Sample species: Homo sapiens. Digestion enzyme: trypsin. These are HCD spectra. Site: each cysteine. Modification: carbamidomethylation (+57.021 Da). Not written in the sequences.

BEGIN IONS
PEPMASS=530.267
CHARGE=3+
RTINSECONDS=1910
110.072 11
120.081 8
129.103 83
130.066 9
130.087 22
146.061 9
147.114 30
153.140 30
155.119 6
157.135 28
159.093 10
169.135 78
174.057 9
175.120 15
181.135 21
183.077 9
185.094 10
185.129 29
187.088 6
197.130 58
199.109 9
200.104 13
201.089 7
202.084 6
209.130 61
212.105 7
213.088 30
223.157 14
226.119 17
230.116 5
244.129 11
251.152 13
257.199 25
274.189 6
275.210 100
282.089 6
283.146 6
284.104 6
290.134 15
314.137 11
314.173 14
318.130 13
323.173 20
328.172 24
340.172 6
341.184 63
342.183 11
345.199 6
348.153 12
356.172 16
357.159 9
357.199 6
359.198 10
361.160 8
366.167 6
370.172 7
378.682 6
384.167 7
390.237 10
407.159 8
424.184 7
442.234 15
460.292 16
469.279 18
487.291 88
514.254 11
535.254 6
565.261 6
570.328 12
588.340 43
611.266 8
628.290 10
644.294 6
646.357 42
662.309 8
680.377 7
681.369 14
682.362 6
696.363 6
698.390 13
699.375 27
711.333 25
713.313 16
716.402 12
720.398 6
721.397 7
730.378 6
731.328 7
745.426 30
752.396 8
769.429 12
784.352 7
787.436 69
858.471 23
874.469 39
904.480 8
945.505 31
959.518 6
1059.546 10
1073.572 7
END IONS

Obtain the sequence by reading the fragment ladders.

Neutral precursor mass: 1587.779 Da, from m/z 530.267 at charge 3+.

y ladder from the C-terminus, baseline water + proton = 19.018:
y1 147.114: +128.096 = K
y2 275.210: +128.096 = K
y3 390.237: +115.027 = D
y4 487.291: +97.054 = P
y5 588.340: +101.049 = T
y6 716.402: +128.062 = Q
y7 787.436: +71.034 = A
y8 858.471: +71.035 = A
y9 945.505: +87.034 = S
y10 1059.546: +114.041 = N
How far from the last y ion to MH+? 529.24 = an unread stretch

b ladder (N-terminus first), start = proton (1.007):
b2 197.130: +196.123 = a gap that may be P + V (this step gives no order)
b ion 644.294: +447.164 = an unread stretch
b ion 731.328: +87.034 = S

Joining the ladders at b 197.130 and y 1059.546: 333.12 = a gap that may be M(+15.99) + W (this step gives no order)

That gives <gap 196.123><gap 333.12>NSAAQTPDKK; these steps do not settle the rest.

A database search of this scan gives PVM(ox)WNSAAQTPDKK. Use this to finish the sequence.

196.123: PV, 196.121 by calculation
333.12: M(ox)W, 333.115 by calculation
Its calculated mass is 1587.772 Da, and the precursor gives 1587.779.

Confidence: probable, 95%
Assignments: 275.210 y2; 487.291 y4; 129.103 y1-H2O; 169.135 a2; 787.436 y7; 341.184 int PDK; 197.130 b2; 588.340 y5; 945.505 y9; 147.114 y1; 699.375 y6-NH3; 257.199 y2-H2O; 858.471 y8; 130.087 y1-NH3; 469.279 y4-H2O; 713.313 b6-H2O; 442.234 int TPDK; 698.390 y6-H2O; 570.328 y5-H2O; 769.429 y7-H2O; 716.402 y6; 314.137 int TPD; 159.093 imm W; 390.237 y3; 1059.546 y10; 784.352 b7-H2O; 731.328 b6; 212.105 int SAA-H2O; 644.294 b5; 230.116 int SAA